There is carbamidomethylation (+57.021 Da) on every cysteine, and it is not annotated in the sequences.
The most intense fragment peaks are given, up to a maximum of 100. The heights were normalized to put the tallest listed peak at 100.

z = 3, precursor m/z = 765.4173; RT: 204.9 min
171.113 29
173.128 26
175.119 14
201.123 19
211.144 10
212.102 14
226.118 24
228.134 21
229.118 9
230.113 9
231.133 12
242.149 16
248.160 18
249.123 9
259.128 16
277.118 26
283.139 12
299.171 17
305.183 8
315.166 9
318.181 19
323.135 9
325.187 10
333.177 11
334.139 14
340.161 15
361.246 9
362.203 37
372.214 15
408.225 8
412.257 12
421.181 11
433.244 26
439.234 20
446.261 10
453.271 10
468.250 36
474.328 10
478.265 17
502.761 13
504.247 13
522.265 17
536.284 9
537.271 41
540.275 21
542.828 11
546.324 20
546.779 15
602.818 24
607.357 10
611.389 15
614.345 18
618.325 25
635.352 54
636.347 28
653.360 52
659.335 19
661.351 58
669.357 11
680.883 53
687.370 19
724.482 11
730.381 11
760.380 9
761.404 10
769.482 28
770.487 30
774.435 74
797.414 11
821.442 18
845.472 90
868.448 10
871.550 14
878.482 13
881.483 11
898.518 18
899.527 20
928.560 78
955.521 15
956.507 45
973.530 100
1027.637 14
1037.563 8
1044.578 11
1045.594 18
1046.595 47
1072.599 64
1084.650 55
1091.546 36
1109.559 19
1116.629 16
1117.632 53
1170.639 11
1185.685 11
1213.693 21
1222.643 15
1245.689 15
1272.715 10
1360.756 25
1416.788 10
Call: NPGAVTLPQGSSLVQAIDLAGGTK
Match probability: 99%
Formula: C99H168N28O34
Calculated mass: 2293.2278 Da
Precursor mass error: +1.0 ppm
Cleavages seen: 17 of 23
Precursor neutral mass: 2293.230 Da
Order not fixed by the main ion series: N1-P2, G3-A4, P8-S11, T23-K24
What each peak is:
ion	m/z
y10	973.530
y9	845.472
y8	774.435
y11	1072.599
y7	661.351
b7-H2O	635.352
b7	653.360
y10-NH3	956.507
y4	362.203
b12-H2O	1091.546
internal AV	171.113
y5	433.244
internal VT-CO	173.128
internal PQ	226.118
internal VQ	228.134
b6	540.275
y6	546.324
b5	439.234
internal VT	201.123
b12	1109.559
y2	248.160
y17++	821.442
y10-H2O++	478.265
b6-H2O	522.265
internal VQA	299.171
internal LAG	242.149
b13	1222.643
y10-H2O	955.521
b4	340.161
b2	212.102
internal LVQA	412.257
y2-NH3	231.133
internal PQG	283.139
y12	1185.685
internal PGAV	325.187
y13	1272.715
internal LP	211.144
b4-NH3	323.135
internal ID	229.118
y3	305.183

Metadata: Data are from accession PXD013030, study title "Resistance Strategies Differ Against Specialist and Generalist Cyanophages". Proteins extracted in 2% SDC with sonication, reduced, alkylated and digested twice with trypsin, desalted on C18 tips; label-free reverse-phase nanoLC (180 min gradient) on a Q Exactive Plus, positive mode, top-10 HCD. The digesting enzyme was trypsin. How were the ions fragmented? By HCD.